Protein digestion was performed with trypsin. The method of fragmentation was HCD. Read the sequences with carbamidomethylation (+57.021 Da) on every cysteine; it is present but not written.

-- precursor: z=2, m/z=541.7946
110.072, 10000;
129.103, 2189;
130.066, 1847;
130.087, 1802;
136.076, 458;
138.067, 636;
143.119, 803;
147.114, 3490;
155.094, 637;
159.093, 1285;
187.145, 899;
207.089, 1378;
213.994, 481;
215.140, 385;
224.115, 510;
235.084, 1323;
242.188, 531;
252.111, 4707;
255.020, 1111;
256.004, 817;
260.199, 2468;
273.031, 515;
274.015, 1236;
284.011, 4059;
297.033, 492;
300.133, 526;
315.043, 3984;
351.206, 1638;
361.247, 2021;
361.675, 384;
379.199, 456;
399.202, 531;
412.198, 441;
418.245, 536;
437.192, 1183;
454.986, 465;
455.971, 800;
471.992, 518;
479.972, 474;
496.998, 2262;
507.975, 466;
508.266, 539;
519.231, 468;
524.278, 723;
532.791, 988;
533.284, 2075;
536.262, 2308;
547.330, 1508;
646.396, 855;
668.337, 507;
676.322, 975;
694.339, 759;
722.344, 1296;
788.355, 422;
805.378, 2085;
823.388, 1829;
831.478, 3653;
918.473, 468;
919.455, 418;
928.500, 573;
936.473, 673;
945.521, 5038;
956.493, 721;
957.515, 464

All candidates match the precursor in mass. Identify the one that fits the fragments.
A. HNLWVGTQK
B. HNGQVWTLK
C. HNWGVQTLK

HNGQVWTLK, labeled B. Matching the b and y ions to the spectrum gives 5 for A, 15 for B and 11 for C.

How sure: 99%
Ions assigned: imm. H = 110.072, y1-H2O+ = 129.103, y1-NH3+ = 130.087, y1+ = 147.114, imm. W = 159.093, int. TL-CO = 187.145, int. TL = 215.140, a2+ = 224.115, b2-NH3+ = 235.084, y2-H2O+ = 242.188, b2+ = 252.111, y2+ = 260.199, int. NGQ = 300.133, y3+ = 361.247, b6++ = 361.675, int. NGQV = 399.202, b7++ = 412.198, b4+ = 437.192, a5+ = 508.266, b5-NH3+ = 519.231, precursor-H2O++ = 532.791, precursor-NH3++ = 533.284, b5+ = 536.262, y4+ = 547.330, y5+ = 646.396, b6+ = 722.344, b7-H2O+ = 805.378, b7+ = 823.388, y7+ = 831.478, b8-H2O+ = 918.473, b8-NH3+ = 919.455, y8-NH3+ = 928.500, b8+ = 936.473, y8+ = 945.521